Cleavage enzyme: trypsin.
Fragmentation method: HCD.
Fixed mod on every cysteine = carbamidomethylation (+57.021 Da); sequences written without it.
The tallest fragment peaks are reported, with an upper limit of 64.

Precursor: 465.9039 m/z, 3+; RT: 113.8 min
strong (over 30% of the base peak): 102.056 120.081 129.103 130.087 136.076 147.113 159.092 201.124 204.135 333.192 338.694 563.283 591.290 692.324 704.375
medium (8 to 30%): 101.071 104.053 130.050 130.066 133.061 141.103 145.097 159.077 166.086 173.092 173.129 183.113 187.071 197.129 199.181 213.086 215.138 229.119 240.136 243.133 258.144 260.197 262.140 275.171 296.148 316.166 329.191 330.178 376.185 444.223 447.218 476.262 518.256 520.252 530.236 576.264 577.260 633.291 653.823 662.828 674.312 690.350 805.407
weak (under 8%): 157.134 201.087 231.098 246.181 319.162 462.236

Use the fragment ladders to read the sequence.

At charge 3+, a precursor m/z of 465.9039 gives a neutral mass of 1394.690 Da.

From a start of water plus a proton (19.018), the y ions read from the C-terminal end:
y1 147.113: +128.095 = K
y2 333.192: +186.079 = W
y3 462.236: +129.044 = E
y4 563.283: +101.047 = T
y5 692.324: +129.041 = E
y6 805.407: +113.083 = L/I
Step from the final y ion to the whole peptide (MH+): 590.29 = a gap that this step does not resolve

b series, N-terminal end first, starting from the mass of a proton (1.007):
b2 173.092: +172.085 = a gap, perhaps A + T
b3 329.191: +156.099 = R
b4 476.262: +147.071 = F
b5 591.290: +115.028 = possibly D
b6 704.375: +113.085 = L/I

The steps fix <172.085>RF<115.028>LETEWK, where a mass stands for residues that they leave open. L stands for leucine or isoleucine, which have the same mass.

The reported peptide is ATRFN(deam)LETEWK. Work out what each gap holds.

- AT: calculated 172.085, observed 172.085
- N(deam): calculated 115.027, observed 115.028
Peptide mass: 1394.683 Da (calculated).

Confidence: near certain
Peak annotations: 147.11 [y1 +K] | 333.19 [y2 +W] | 462.24 [y3 +E] | 563.28 [y4 +T] | 692.32 [y5 +E] | 805.41 [y6 +L] | 662.83 [y10++] | 173.09 [b2 +AT] | 329.19 [b3 +R] | 476.26 [b4 +F] | 591.29 [b5 +N(deam)] | 296.15 [b5++] | 704.38 [b6 +L] | 129.10 [y1-H2O] | 130.09 [y1-NH3] | 316.17 [y2-NH3] | 444.22 [y3-H2O] | 674.31 [y5-H2O] | 653.82 [y10-H2O++] | 145.10 [a2] | 201.12 [internal-N(deam)L-CO] | 213.09 [internal-ET-H2O] | 215.14 [internal-LE-CO] | 229.12 [internal-N(deam)L] | 231.10 [internal-ET] | 243.13 [internal-LE] | 376.19 [internal-FN(deam)L] | 520.25 [internal-TRFN(deam)] | 102.06 [immonium E] | 120.08 [immonium F] | 159.09 [immonium W]